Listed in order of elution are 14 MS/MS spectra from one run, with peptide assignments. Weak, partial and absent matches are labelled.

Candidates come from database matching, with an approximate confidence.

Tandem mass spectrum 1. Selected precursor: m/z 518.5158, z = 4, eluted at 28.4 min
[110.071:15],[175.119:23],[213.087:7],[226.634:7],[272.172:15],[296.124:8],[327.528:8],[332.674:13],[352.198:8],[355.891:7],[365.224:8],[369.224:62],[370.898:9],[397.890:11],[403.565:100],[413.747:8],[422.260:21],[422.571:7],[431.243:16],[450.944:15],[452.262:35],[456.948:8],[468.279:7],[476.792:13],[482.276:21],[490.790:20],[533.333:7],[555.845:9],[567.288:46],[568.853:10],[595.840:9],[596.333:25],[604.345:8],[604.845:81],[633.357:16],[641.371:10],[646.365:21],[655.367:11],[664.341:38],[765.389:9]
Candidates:
1) (+304.21)-RRPEHLDTPDT(+79.97)PPR	very high, 99%
Peak labels: [(110.071, "immonium H"), (175.119, "y1"), (213.087, "int PD"), (226.634, "y4-H3PO4++"), (272.172, "y2"), (327.528, "b5+++"), (332.674, "y6-H3PO4++"), (352.198, "y3-NH3"), (365.224, "b6+++"), (369.224, "y3"), (403.565, "b7+++"), (413.747, "b4-NH3++"), (422.260, "b4++"), (452.262, "y4-H3PO4"), (482.276, "b5-NH3++"), (490.790, "b5++"), (567.288, "y5-H3PO4"), (595.840, "b7-H2O++"), (596.333, "b7-NH3++"), (604.845, "b7++"), (646.365, "b8-H2O++"), (655.367, "b8++"), (664.341, "y6-H3PO4"), (765.389, "y7-H3PO4")]

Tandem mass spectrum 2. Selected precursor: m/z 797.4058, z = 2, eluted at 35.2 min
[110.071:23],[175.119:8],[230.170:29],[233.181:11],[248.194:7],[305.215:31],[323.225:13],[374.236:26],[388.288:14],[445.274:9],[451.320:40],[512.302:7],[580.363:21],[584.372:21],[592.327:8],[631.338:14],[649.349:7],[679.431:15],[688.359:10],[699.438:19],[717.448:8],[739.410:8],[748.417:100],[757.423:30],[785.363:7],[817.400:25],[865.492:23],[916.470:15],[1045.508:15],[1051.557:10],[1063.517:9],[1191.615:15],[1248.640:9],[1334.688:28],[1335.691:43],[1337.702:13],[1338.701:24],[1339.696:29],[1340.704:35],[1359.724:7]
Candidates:
1) (+304.21)-S(+79.97)AGEGEVEK(+304.21)	very high, 99%
Peak labels: [(305.215, "tag ion"), (445.274, "b2-H3PO4"), (451.320, "y1"), (580.363, "y2"), (631.338, "b4-H3PO4"), (679.431, "y3"), (688.359, "b5-H3PO4"), (748.417, "precursor-H3PO4++"), (817.400, "b6-H3PO4"), (865.492, "y5"), (916.470, "b7-H3PO4"), (1045.508, "b8-H3PO4"), (1051.557, "y7")]

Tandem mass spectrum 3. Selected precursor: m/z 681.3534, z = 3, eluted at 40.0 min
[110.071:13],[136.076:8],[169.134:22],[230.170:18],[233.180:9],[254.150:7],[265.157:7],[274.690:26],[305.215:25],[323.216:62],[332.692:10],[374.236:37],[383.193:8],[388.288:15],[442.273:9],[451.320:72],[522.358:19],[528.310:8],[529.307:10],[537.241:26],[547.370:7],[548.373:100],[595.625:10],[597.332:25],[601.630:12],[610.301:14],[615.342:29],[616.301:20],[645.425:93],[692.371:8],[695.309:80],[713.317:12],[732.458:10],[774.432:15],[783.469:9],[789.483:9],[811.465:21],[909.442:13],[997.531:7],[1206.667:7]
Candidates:
1) (+304.21)-S(+79.97)PGSPVGEGTGSPPK(+304.21)	very high, 99%
Peak labels: [(254.150, "int PVG"), (274.690, "y2++"), (305.215, "tag ion"), (323.216, "y3++"), (383.193, "int PVGE"), (451.320, "y1"), (528.310, "b3-H3PO4"), (548.373, "y2"), (615.342, "b4-H3PO4"), (645.425, "y3"), (695.309, "b4-H2O"), (713.317, "b4"), (732.458, "y4"), (789.483, "y5"), (811.465, "b6-H3PO4"), (909.442, "b6"), (997.531, "b8-H3PO4")]

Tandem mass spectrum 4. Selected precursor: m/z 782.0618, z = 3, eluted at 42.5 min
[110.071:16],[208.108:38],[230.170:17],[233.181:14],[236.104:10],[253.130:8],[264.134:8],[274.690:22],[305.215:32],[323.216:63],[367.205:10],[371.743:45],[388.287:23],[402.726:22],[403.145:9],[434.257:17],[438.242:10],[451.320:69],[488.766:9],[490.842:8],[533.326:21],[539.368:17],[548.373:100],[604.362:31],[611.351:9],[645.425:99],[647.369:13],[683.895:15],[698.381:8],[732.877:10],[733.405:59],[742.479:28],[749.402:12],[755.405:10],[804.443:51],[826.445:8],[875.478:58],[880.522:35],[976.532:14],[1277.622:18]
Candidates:
1) (+304.21)-EVAEAATGEDASS(+79.97)PPPK(+304.21)	moderate, 70%
2) (+304.21)-EVAEAATGEDAS(+79.97)SPPPK(+304.21)	very low, 20%
Peak labels for the first candidate: [(274.690, "y2++"), (305.215, "tag ion"), (323.216, "y3++"), (371.743, "y4++"), (403.145, "int TGED"), (434.257, "b1"), (451.320, "y1"), (533.326, "b2"), (548.373, "y2"), (604.362, "b3"), (645.425, "y3"), (733.405, "b4"), (742.479, "y4"), (749.402, "precursor-H3PO4+++"), (804.443, "b5"), (875.478, "b6"), (976.532, "b7"), (1277.622, "b10")]

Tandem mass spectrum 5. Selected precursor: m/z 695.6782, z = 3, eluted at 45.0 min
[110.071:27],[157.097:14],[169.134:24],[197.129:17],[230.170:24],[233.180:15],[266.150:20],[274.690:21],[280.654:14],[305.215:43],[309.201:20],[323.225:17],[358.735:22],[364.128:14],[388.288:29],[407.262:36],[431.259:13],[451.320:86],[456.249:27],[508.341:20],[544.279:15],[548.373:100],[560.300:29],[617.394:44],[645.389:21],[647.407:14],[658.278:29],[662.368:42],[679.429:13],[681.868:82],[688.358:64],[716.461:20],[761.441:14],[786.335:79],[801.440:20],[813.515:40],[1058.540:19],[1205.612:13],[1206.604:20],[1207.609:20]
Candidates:
1) (+304.21)-S(+79.97)GEQITSSPVS(+79.97)PK(+304.21)	very high, 99%
Peak labels: [(169.134, "int PV-CO"), (197.129, "int PV"), (274.690, "y2++"), (305.215, "tag ion"), (309.201, "y3-H3PO4++"), (358.735, "y4-H3PO4++"), (364.128, "int PVS(+79.97)"), (407.262, "y5-H3PO4++"), (431.259, "b2-H3PO4"), (451.320, "y1"), (456.249, "y5++"), (548.373, "y2"), (560.300, "b3-H3PO4"), (617.394, "y3-H3PO4"), (658.278, "b3"), (688.358, "b4-H3PO4"), (716.461, "y4-H3PO4"), (786.335, "b4"), (801.440, "b5-H3PO4"), (813.515, "y5-H3PO4")]

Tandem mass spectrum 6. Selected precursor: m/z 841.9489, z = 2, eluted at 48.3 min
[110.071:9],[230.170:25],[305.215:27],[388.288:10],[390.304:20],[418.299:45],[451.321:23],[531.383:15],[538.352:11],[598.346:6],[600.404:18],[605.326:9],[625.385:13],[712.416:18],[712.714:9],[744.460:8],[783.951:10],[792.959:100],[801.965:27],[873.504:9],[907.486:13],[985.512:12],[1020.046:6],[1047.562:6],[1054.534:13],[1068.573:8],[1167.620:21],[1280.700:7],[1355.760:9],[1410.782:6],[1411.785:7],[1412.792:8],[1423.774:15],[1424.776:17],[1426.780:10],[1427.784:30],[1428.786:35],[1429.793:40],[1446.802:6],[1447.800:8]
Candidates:
1) (+304.21)-LLS(+79.97)GSESSSK(+304.21)	very high, 98%
Peak labels: [(305.215, "tag ion"), (390.304, "a1"), (418.299, "b1"), (451.321, "y1"), (531.383, "b2"), (538.352, "y2"), (600.404, "b3-H3PO4"), (625.385, "y3"), (712.416, "y4"), (744.460, "b5-H3PO4"), (792.959, "precursor-H3PO4++"), (873.504, "b6-H3PO4"), (985.512, "y7"), (1047.562, "b8-H3PO4"), (1054.534, "y8-H3PO4"), (1167.620, "y9-H3PO4")]

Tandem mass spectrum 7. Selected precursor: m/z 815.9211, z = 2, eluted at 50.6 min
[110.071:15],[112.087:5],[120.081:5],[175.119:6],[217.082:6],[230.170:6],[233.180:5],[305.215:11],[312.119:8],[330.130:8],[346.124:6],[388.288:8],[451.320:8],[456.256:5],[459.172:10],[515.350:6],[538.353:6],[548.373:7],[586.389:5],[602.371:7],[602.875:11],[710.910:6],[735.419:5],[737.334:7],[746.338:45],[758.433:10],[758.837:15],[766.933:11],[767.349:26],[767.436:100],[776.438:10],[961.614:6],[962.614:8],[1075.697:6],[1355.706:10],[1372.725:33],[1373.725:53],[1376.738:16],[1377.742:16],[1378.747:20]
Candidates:
1) (+42.01)-ATDELAT(+79.97)K(+304.21)LSR	low, 50%
2) (+42.01)-ATDELATK(+304.21)LS(+79.97)R	low, 40%
Peak labels for the first candidate: [(112.087, "immonium R-NH3"), (175.119, "y1"), (305.215, "tag ion"), (312.119, "b3-H2O"), (330.130, "b3"), (459.172, "b4"), (602.371, "y8-H3PO4++"), (766.933, "precursor-H3PO4++"), (961.614, "y6-H3PO4")]

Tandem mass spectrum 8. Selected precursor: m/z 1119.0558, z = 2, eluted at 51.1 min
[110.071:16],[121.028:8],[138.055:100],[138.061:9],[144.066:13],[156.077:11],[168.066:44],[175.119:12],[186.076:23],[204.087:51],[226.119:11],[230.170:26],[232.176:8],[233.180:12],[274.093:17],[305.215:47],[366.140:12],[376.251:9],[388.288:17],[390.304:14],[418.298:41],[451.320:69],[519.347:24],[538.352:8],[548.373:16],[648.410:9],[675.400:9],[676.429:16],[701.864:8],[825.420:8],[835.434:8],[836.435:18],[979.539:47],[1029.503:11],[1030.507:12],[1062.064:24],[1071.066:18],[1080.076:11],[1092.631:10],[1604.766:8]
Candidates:
1) (+304.21)-LTSS(+79.97)C(+57.02)PDLPSQTDK(+304.21)	low, 50%
2) (+304.21)-LTS(+79.97)SC(+57.02)PDLPSQTDK(+304.21)	low, 50%
Peak labels for the first candidate: [(305.215, "tag ion"), (390.304, "a1"), (418.298, "b1"), (451.320, "y1"), (519.347, "b2"), (675.400, "b4-H3PO4"), (835.434, "b5-H3PO4"), (979.539, "y6"), (1092.631, "y7")]

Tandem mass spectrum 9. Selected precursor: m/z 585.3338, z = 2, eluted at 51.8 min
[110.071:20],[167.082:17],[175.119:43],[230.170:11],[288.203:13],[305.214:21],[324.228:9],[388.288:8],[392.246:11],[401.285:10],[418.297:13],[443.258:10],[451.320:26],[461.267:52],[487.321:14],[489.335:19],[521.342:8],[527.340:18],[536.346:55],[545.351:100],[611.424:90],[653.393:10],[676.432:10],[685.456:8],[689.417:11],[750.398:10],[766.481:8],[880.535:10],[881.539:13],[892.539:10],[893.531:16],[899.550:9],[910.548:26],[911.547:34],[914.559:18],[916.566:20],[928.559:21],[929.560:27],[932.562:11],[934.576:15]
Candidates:
1) (+304.21)-SS(+79.97)PLLLR	very high, 98%
Peak labels: [(175.119, "y1"), (288.203, "y2"), (305.214, "tag ion"), (324.228, "int PLL"), (392.246, "b1"), (401.285, "y3"), (461.267, "b2-H3PO4"), (536.346, "precursor-H3PO4++"), (611.424, "y5")]

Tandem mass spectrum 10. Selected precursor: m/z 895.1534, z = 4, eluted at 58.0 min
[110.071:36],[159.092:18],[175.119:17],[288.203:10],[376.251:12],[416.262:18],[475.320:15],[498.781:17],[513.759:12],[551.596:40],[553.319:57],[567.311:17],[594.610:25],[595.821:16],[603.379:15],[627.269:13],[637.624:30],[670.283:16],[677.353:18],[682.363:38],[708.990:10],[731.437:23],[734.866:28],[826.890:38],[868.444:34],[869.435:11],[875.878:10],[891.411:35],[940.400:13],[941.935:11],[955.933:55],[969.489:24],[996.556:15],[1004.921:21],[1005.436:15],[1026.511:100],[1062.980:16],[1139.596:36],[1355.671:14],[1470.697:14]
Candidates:
1) (+304.21)-AVQQHQHGYDS(+79.97)DEEVDSELGTWEHQLR	very high, 99%
Peak labels: [(110.071, "immonium H"), (159.092, "immonium W"), (175.119, "y1"), (288.203, "y2"), (376.251, "b1"), (416.262, "y3"), (475.320, "b2"), (498.781, "b6++"), (513.759, "y8++"), (553.319, "y4"), (567.311, "b7++"), (595.821, "b8++"), (603.379, "b3"), (627.269, "b13+++"), (670.283, "b14+++"), (677.353, "b9++"), (682.363, "y5"), (731.437, "b4"), (734.866, "b10++"), (826.890, "b12-H3PO4++"), (868.444, "y6"), (875.878, "b12++"), (891.411, "b13-H3PO4++"), (940.400, "b13++"), (955.933, "b14-H3PO4++"), (969.489, "y7"), (996.556, "b6"), (1004.921, "b14++"), (1026.511, "y8"), (1062.980, "b16-H3PO4++"), (1139.596, "y9"), (1355.671, "y11"), (1470.697, "y12")]

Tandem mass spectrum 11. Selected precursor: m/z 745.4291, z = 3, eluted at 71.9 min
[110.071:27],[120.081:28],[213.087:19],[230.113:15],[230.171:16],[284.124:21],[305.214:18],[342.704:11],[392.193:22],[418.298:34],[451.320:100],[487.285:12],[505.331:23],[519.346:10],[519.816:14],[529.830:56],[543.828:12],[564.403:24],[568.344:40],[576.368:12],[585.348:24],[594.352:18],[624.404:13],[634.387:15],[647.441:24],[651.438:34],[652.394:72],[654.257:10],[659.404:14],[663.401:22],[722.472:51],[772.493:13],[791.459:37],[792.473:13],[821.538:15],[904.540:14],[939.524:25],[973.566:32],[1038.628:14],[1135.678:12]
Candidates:
1) (+304.21)-LTGSQLS(+79.97)ITQVASIK(+304.21)	very high, 98%
Peak labels: [(305.214, "tag ion"), (418.298, "b1"), (451.320, "y1"), (519.346, "b2"), (564.403, "y2"), (576.368, "b3"), (651.438, "y3"), (663.401, "b4"), (722.472, "y4"), (791.459, "b5"), (821.538, "y5"), (904.540, "b6"), (973.566, "b7-H3PO4")]

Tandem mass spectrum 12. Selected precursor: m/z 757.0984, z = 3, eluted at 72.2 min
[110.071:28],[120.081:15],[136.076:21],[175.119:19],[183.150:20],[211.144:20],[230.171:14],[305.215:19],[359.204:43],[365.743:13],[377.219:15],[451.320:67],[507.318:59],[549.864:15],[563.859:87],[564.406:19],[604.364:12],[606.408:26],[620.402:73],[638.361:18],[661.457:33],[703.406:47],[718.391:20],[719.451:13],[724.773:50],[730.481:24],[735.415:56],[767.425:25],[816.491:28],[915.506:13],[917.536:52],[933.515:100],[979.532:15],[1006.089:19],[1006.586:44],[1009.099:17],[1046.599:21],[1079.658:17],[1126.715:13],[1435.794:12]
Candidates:
1) (+304.21)-GLNGGITPLNSIS(+79.97)PLK(+304.21)	high, 90%
Peak labels: [(305.215, "tag ion"), (365.743, "y4-H3PO4++"), (451.320, "y1"), (564.406, "y2"), (661.457, "y3"), (703.406, "b5"), (718.391, "y10-H2O++"), (730.481, "y4-H3PO4"), (816.491, "b6"), (917.536, "b7"), (1435.794, "y10-H2O")]

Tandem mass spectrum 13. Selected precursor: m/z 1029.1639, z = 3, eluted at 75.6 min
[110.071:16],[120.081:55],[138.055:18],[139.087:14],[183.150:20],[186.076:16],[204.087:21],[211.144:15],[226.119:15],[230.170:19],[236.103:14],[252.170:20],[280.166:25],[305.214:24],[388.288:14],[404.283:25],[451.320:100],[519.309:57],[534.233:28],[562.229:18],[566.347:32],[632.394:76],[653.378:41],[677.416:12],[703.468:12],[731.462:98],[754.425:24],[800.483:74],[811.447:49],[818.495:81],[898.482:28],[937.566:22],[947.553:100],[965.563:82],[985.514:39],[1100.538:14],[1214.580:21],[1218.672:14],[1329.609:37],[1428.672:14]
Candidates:
1) (+304.21)-VDLVSFPSS(+79.97)PIMVDNDSSGTSDK(+304.21)	moderate, 70%
2) (+304.21)-VDLVSFPS(+79.97)SPIMVDNDSSGTSDK(+304.21)	very low, 20%
Peak labels for the first candidate: [(120.081, "immonium F"), (183.150, "int PI-CO"), (211.144, "int PI"), (305.214, "tag ion"), (404.283, "b1"), (451.320, "y1"), (519.309, "b2"), (562.229, "int PSS(+79.97)PI"), (566.347, "y2"), (632.394, "b3"), (653.378, "y3"), (703.468, "a4"), (731.462, "b4"), (754.425, "y4"), (800.483, "b5-H2O"), (811.447, "y5"), (818.495, "b5"), (898.482, "y6"), (937.566, "a6"), (947.553, "b6-H2O"), (965.563, "b6"), (985.514, "y7"), (1100.538, "y8"), (1214.580, "y9"), (1218.672, "b9-H3PO4"), (1329.609, "y10"), (1428.672, "y11")]

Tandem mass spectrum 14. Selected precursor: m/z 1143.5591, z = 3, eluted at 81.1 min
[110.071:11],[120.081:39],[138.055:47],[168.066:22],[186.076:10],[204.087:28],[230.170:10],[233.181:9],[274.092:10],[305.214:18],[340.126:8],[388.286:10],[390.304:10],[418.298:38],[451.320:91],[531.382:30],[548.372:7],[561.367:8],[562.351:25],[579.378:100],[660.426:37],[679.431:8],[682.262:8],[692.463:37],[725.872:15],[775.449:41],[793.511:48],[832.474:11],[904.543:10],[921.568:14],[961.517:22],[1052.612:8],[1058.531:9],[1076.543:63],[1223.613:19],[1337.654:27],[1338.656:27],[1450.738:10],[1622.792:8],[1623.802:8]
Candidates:
1) (+304.21)-LLEDGEDFNLGDALDS(+79.97)SNSMQTIQK(+304.21)	very low, 35%
2) (+304.21)-LLEDGEDFNLGDALDSSNS(+79.97)MQTIQK(+304.21)	very low, 30%
3) (+304.21)-LLEDGEDFNLGDALDSS(+79.97)NSMQTIQK(+304.21)	very low, 25%
Peak labels for the first candidate: [(120.081, "immonium F"), (305.214, "tag ion"), (390.304, "a1"), (418.298, "b1"), (451.320, "y1"), (531.382, "b2"), (561.367, "y2-H2O"), (562.351, "y2-NH3"), (579.378, "y2"), (660.426, "b3"), (692.463, "y3"), (775.449, "b4"), (793.511, "y4"), (832.474, "b5"), (904.543, "y5-NH3"), (921.568, "y5"), (961.517, "b6"), (1052.612, "y6"), (1058.531, "b7-H2O"), (1076.543, "b7"), (1223.613, "b8"), (1337.654, "b9"), (1338.656, "b9 isotope"), (1450.738, "b10"), (1622.792, "b12"), (1623.802, "b12 isotope")]

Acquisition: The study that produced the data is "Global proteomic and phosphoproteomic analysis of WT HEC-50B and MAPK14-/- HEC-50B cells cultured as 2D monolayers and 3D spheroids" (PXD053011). The biological source of the sample is Homo sapiens. Protease for the digest: trypsin. These are HCD spectra acquired on Orbitrap Exploris 480.